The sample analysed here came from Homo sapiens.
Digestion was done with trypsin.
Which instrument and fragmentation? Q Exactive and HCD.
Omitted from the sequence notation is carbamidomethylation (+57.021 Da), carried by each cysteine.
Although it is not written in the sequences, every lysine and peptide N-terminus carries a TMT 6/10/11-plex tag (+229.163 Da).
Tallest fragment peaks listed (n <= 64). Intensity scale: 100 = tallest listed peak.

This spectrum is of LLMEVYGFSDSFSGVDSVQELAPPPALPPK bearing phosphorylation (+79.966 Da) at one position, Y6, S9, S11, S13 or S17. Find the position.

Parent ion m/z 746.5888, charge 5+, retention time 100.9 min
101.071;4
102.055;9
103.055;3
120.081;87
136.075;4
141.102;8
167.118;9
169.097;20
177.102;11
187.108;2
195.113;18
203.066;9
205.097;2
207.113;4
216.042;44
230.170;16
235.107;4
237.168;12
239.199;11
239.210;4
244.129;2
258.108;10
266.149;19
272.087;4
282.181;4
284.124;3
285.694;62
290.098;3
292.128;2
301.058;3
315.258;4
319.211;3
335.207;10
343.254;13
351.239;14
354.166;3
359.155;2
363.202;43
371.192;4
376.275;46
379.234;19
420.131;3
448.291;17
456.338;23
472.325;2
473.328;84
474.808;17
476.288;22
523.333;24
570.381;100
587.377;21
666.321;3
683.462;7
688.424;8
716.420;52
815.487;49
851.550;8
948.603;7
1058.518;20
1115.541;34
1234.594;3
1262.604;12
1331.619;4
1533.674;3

The peptide is LLMEVY[+79.9663]GFSDSFSGVDSVQELAPPPALPPK, with the modification on Y6. Ion evidence (b6 at 1058.518, b7 at 1115.541 and b8 at 1262.604) fits Y6, not S9. b6 at 1058.518, b7 at 1115.541 and b8 at 1262.604 can be matched with the modification on Y6, but not with it on S11. A modification at Y6 accounts for b6 at 1058.518, b7 at 1115.541 and b8 at 1262.604, whereas one at S13 does not.

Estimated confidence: confident
Peak assignments: 376.275 y1 +K; 473.328 y2 +P; 237.168 y2(2+); 570.381 y3 +P; 285.694 y3(2+); 683.462 y4 +L; 851.550 y6 +PA; 948.603 y7 +P; 474.808 y7(2+); 523.333 y8(2+) +P; 343.254 b1 +L; 456.338 b2 +L; 587.377 b3 +M; 716.420 b4 +E; 815.487 b5 +V; 1058.518 b6 +Y[+79.9663]; 1115.541 b7 +G; 1262.604 b8 +F; 1331.619 b9-H2O; 1533.674 b11-H2O; 315.258 a1; 688.424 a4; 141.102 int AP-CO; 167.118 int PP-CO; 169.097 int AP; 177.102 int GF-CO; 187.108 int SV; 195.113 int PP; 203.066 int SD; 205.097 int GF; 207.113 int FS-CO; 235.107 int FS; 244.129 int SGV; 258.108 int QE; 266.149 int APP; 272.087 int SDS-H2O; 282.181 int LAP; 290.098 int SDS; 292.128 int GFS; 301.058 int Y[+79.9663]G; 359.155 int SGVD; 363.202 int APPP; 371.192 int QEL; 379.234 int LAPP; 476.288 int PPPAL; 101.071 Q immonium; 102.055 E immonium; 120.081 F immonium; 136.075 Y immonium; 216.042 Y(ph) immonium; 230.170 tag ion